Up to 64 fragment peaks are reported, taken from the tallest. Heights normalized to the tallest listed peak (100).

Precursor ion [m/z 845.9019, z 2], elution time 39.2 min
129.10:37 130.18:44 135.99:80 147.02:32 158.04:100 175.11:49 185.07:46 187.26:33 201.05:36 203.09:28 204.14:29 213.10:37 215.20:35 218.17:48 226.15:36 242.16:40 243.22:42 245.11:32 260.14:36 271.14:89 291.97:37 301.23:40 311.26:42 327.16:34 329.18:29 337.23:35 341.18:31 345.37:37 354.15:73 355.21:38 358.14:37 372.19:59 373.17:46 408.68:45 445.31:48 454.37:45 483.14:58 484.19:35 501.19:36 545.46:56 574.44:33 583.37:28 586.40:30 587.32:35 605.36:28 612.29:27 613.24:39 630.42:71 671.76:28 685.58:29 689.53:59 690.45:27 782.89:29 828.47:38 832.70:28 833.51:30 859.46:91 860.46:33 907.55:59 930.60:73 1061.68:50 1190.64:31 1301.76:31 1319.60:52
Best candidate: (carb)-NLTEEMAGLDENIAK
Estimated probability: 0.90
Mods: carbamylation on the N-terminus | Chemical formula: C69H115N19O28S | Theoretical neutral mass: 1689.7880 Da | Precursor error: +0.8 ppm | Intensity explained: 40% | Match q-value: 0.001 | Measured neutral mass: 1689.789 Da
Peak assignments: 129.10 (y1-H2O); 130.18 (a1); 147.02 (y1); 158.04 (b1); 218.17 (y2); 243.22 (a2); 271.14 (b2); 354.15 (b3-H2O); 372.19 (b3); 445.31 (y4); 501.19 (b4); 574.44 (y5); 612.29 (b5-H2O); 613.24 (b5-NH3); 630.42 (b5); 859.46 (y8); 860.46 (y8 13C); 930.60 (y9); 1061.68 (y10); 1190.64 (y11); 1319.60 (y12)

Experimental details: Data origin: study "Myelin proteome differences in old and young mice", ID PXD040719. organism=Mus musculus. Sample details: strain: C57BL/6J; material: sciatic nerve myelin fraction (pooled nerves); extract: myelin isolated by sucrose gradient ultracentrifugation. The proteins underwent trypsin digestion. Instrument = Orbitrap Fusion Lumos; fragmentation = HCD. MS2 resolution: low (0.5 m/z tolerance).